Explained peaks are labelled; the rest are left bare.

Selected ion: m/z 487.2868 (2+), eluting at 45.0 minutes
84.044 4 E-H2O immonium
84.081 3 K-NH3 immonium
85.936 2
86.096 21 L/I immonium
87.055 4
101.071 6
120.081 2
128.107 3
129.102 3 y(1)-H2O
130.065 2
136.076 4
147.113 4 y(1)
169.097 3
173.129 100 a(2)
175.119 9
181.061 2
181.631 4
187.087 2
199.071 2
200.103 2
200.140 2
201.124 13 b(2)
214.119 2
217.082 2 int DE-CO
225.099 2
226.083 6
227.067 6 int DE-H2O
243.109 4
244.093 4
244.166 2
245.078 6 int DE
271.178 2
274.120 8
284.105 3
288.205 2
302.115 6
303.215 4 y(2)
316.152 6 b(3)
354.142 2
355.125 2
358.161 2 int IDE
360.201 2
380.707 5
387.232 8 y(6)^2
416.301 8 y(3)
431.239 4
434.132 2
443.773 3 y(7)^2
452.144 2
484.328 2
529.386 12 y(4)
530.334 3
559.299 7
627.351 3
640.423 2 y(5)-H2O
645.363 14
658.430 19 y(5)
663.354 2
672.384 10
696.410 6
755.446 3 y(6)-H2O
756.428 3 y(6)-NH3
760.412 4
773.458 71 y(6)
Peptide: SIDELLRK
Reliability: 99%
Molecular formula: C42H76N12O14
Precursor mass error: -1.4 ppm
Intensity explained: 65%
Bond coverage: 7 of 7
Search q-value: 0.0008
Neutral mass: 972.559 Da
Residues whose order the peaks leave open: none

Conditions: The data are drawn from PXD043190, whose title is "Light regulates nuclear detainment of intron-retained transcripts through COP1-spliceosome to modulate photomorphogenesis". Sample organism: Arabidopsis thaliana. Recorded for this sample: genotype: DCS3 overexpression (HA tag); treatment: immunoprecipitation bait DCS3 (HA tag). Proteins were proteolysed with trypsin. The fragmentation method was HCD, and the measurements were made on Orbitrap Fusion.